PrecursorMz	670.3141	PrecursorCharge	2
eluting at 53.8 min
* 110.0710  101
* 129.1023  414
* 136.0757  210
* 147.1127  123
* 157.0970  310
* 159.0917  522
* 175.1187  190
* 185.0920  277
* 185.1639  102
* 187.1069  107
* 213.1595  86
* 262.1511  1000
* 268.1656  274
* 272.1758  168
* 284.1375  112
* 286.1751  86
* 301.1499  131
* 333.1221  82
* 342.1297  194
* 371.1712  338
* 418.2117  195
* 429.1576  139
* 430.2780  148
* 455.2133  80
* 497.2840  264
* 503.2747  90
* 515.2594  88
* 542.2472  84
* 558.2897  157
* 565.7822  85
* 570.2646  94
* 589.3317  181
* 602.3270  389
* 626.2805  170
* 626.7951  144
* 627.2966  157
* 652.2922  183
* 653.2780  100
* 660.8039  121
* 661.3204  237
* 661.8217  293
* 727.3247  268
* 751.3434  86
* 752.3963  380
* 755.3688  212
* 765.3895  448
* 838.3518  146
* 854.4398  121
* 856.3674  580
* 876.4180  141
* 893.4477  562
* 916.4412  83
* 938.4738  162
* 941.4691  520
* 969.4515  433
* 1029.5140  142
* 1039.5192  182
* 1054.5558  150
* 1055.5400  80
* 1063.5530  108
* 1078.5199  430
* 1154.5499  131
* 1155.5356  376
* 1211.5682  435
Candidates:
* SPWIETGSGYDK (0.99)
PTMs: none; Elemental formula: C60H86N14O21; Mass error: +3.3 ppm; Explained intensity: 31%; Backbone bonds with an ion: 7 of 11; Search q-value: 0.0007; Taxon: Rattus norvegicus; Neutral mass: 1338.614 Da
Fragment assignments:
856.3674: y8
159.0917: immonium W
969.4515: y9
129.1023: y1-H2O
1155.5356: y10
371.1712: b3
157.0970: a2
185.0920: b2
727.3247: y7
136.0757: immonium Y
626.2805: y6
627.2966: y11^2 isotope
838.3518: y8-H2O
626.7951: y11^2
147.1127: y1

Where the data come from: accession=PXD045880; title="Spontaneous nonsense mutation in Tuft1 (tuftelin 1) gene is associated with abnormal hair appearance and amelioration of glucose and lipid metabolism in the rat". The sample analysed here came from Rattus norvegicus. Conditions of this sample: strain: BXH6 recombinant inbred; material: liver; genotype: wild type. Digestion: trypsin. Spectra were recorded on Orbitrap Exploris 480 using HCD fragmentation.